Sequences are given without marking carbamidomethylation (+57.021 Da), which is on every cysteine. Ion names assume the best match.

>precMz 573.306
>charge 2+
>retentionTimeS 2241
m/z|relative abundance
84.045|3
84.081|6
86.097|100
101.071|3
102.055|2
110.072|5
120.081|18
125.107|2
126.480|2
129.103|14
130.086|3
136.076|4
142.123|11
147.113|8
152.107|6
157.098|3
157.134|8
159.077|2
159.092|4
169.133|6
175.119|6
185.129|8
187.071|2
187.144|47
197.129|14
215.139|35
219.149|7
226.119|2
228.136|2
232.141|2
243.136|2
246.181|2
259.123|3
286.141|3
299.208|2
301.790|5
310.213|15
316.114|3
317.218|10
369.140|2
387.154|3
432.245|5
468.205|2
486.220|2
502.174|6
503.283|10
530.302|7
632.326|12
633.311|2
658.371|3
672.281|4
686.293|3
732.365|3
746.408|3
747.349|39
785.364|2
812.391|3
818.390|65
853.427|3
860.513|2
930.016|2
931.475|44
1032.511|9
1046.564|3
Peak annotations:
84.05  imm(E-H2O)
84.08  imm(K-NH3)
86.10  imm(L/I)
102.06  imm(E)
129.10  y1-H2O
130.09  y1-NH3
147.11  y1
157.13  internal IA-CO
159.08  internal AN(deam)-CO
185.13  internal IA
187.07  internal AN(deam)
187.14  a2
197.13  b2-H2O
215.14  b2
243.14  y5-H2O++
246.18  y2
286.14  internal DAV
299.21  y3-H2O
310.21  b3-H2O
316.11  internal AN(deam)E
317.22  y3
387.15  internal AN(deam)EA
432.25  y4
503.28  y5
632.33  y6
747.35  y7
818.39  y8
931.48  y9
Potential peptides:
1. LTIAN(deam)EADAVK: confident
Mods: deamidation on N5 | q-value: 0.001 | From protein: Elongation factor 3 (SMACR_03040, A0A8S8ZNZ7) | Position in protein: 20-30 | Neutral mass: 1144.597 Da | Residues the ladder does not order: L1-T2

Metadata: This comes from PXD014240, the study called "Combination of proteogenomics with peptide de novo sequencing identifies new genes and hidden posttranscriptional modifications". This sample is of Sordaria macrospora origin. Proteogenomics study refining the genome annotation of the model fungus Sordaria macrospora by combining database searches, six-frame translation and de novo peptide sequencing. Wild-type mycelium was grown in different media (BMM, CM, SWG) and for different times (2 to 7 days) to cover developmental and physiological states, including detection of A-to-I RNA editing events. The digest was prepared with trypsin.